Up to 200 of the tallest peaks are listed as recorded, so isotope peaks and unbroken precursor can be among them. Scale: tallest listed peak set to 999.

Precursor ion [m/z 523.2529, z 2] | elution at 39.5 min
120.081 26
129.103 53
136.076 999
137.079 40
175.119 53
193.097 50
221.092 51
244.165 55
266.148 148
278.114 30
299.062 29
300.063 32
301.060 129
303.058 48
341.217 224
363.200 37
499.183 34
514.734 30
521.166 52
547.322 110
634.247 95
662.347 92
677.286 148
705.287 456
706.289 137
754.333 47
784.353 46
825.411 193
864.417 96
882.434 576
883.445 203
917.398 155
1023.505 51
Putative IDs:
1. YGYDLAPPK with a sodium ion in place of a proton (+21.982 Da) (unlocalised) | 90%
Source protein: Sugar ABC transporter, periplasmic sugar-binding protein (BruAb1_0230, Q57FE7); Position in protein: 169-177; Precursor neutral mass: 1044.491 Da
Annotated peaks: 129.103 y1-H2O; 136.076 Imm-Y; 137.079 Imm-Y+i; 193.097 a2; 221.092 b2; 244.165 y2; 266.148 int. APP; 341.217 y3; 514.734 precursor-NH3^2; 521.166 b4; 634.247 b5; 662.347 y6; 677.286 a6; 705.287 b6; 706.289 b6+i; 825.411 y7; 864.417 y8-H2O; 882.434 y8

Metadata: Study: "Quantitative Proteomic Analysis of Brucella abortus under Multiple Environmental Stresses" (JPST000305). Source species: Brucella abortus. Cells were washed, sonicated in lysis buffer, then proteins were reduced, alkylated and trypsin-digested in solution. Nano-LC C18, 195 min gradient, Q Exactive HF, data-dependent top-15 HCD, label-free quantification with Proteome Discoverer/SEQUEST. Experimental condition: strain: 104-M; material: cells. Enzyme: trypsin.